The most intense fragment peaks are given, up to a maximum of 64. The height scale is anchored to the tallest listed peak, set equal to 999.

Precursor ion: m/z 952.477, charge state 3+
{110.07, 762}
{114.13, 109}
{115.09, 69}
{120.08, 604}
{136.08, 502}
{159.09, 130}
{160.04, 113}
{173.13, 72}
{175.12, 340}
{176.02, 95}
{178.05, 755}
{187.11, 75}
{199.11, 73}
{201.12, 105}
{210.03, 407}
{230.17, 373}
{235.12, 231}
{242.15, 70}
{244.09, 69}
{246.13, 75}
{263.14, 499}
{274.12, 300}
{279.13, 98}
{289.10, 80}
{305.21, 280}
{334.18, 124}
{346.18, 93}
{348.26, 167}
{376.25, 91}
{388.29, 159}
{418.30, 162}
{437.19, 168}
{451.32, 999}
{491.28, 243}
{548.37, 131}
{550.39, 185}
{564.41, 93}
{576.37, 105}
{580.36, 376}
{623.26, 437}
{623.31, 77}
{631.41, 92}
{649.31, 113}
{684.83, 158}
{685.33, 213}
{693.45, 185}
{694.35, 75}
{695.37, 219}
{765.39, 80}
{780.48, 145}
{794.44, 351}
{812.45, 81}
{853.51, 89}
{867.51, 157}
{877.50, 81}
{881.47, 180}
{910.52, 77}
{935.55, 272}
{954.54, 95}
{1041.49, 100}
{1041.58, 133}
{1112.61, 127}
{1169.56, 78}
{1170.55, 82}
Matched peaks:
y1 +K(+304.21)	451.32
y2 +V	550.39
y4 +DM(+15.99)	812.45
b3 +(+304.21)-FNE	695.37
b4 +V	794.44
b5 +S	881.47
b7 +C(+57.02)Q	1169.56
y5-CH4SO	877.50
imm. F	120.08
imm. Y	136.08
whole tag	305.21
Ranked matches:
1) (+304.21)-FNEVSC(+57.02)QQAAIQAYEDM(+15.99)VK(+304.21): fairly high
PTMs: a TMTpro tag on the N-terminus, carbamidomethylation on C6, oxidation on M17 and a TMTpro tag on K19
Intensity explained: 27%
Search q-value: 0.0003
Protein match: Ferroptosis suppressor protein 1 (Aifm2, Q8BUE4)
Precursor neutral mass: 2854.409 Da
Order not shown by the fragments: F1-E3, C6-Q7, Q8-E15, D16-M17

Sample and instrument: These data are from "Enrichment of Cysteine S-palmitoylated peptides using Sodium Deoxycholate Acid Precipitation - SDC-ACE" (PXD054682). Species listed for the study: Acyrthosiphon pisum and Mus musculus. The sample: material: tissue membrane protein fraction (pooled TMT mix of six tissues); tmt channels: kidney, heart, brain, liver, brown adipose tissue, white adipose tissue (2 replicates each), tissue mixture; extract: SDC-ACE enriched de-palmitoylated peptides; method: TMTpro labelling, high pH RP fractionation, Orbitrap Exploris 480, HCD; fraction: high pH fraction 05. The proteins underwent trypsin digestion. Fragmentation method: HCD.